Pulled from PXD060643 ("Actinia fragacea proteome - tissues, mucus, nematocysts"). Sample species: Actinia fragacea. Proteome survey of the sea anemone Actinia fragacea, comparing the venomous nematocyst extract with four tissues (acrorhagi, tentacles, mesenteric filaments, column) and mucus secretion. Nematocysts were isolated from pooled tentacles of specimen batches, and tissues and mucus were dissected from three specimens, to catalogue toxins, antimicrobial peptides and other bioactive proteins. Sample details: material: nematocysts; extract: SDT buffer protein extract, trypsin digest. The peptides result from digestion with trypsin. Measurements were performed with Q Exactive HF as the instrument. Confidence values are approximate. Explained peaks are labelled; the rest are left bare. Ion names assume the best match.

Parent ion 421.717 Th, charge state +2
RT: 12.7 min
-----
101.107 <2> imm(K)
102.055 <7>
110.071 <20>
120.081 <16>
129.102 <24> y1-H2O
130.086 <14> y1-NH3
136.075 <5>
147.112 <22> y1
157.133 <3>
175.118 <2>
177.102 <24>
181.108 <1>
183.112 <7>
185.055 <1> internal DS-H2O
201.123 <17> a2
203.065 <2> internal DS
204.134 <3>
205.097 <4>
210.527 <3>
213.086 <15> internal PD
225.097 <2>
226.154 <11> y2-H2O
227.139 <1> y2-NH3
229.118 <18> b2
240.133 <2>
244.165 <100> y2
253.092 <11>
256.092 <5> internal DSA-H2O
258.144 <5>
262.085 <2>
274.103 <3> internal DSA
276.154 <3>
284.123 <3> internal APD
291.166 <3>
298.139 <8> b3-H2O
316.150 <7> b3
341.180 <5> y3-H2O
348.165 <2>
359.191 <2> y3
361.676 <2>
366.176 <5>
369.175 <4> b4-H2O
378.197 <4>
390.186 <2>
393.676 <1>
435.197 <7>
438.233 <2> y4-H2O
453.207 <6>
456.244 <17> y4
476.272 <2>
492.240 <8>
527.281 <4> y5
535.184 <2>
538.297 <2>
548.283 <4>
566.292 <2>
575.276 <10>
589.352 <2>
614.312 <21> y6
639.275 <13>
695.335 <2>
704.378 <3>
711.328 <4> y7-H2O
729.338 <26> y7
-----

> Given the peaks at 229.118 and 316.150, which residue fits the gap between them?
The separation is 87.032, consistent with serine (S) at residue mass 87.032.

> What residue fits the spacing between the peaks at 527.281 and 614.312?
Gap 87.031: serine (S), residue mass 87.032.

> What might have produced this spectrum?
IDSAPDPK
Reliability: 99%
Apparently also in the isolation window: GFM(ox)NSSGK/2 at m/z 422.19, with 204.13 = y2 | 205.10 = b2 | 291.17 = y3 | 378.20 = y4 | 492.24 = y5 | 639.28 = y6